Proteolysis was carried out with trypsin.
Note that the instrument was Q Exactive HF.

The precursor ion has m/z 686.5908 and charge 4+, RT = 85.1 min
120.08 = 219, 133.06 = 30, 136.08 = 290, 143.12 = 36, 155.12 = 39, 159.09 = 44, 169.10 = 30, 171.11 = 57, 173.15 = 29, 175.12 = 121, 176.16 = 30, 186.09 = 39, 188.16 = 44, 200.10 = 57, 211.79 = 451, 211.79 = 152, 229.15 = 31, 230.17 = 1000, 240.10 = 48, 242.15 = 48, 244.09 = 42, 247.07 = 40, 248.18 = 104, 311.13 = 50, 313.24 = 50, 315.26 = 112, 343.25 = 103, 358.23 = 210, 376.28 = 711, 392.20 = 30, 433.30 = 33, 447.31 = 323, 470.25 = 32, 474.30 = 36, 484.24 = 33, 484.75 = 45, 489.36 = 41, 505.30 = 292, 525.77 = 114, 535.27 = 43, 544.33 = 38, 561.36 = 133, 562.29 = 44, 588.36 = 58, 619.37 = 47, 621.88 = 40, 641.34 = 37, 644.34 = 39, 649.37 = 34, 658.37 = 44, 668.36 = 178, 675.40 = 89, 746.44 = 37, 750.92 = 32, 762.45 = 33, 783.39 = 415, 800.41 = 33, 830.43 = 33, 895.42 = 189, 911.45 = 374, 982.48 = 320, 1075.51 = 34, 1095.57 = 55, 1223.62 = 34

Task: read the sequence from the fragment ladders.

The 4+ precursor ion, m/z 686.5908, has neutral mass 2742.334 Da.

y-ion series, C-terminus onward, starting at 19.018 (water plus a proton):
y1 376.28: +357.26 = K(+229.16)
y2 447.31: +71.03 = A
y3 561.36: +114.05 = N
y4 675.40: +114.04 = N
y5 746.44: +71.04 = A
Interval from the last y ion to the full peptide (MH+): 1996.90 = residues not identified by this step

Reading from the N-terminal end, the b series starts at a proton (1.007):
b1 358.23: +357.22 = Q with the terminal +229.16
b2 505.30: +147.07 = F
b3 668.36: +163.06 = Y
b4 783.39: +115.03 = D
b5 911.45: +128.06 = Q
b6 982.48: +71.03 = A
b7 1095.57: +113.09 = L/I
b8 1223.62: +128.05 = Q

Between the cleavages of b 1223.62 and y 746.44, by the precursor mass: 774.29 = residues not identified by this step

Sequence with mass gaps: [TMT6plex]-QFYDQALQ[774.29]ANNAK[TMT6plex]. Mass does not tell L from I, so L stands for either.

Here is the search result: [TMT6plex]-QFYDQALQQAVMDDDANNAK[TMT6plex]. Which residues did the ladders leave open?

QAVMDDD accounts for the 774.29 gap (calc. 774.285).
Whole peptide: calculated 2742.332 Da, measured 2742.334.

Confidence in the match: 0.99
Annotated peaks: {"whole tag": 230.17, "y1": 376.28, "b4": 783.39, "b5": 911.45, "y2": 447.31, "b6": 982.48, "b2": 505.30, "immonium Y": 136.08, "immonium F": 120.08, "b1": 358.23, "b3": 668.36, "y3": 561.36, "y4": 675.40, "int. AV": 171.11, "int. QA": 200.10, "b7": 1095.57, "int. LQ": 242.15, "y4-NH3": 658.37, "int. DQ": 244.09, "int. MD": 247.07, "int. AN": 186.09, "y3-NH3": 544.33, "y5": 746.44, "int. AV-CO": 143.12, "b8": 1223.62}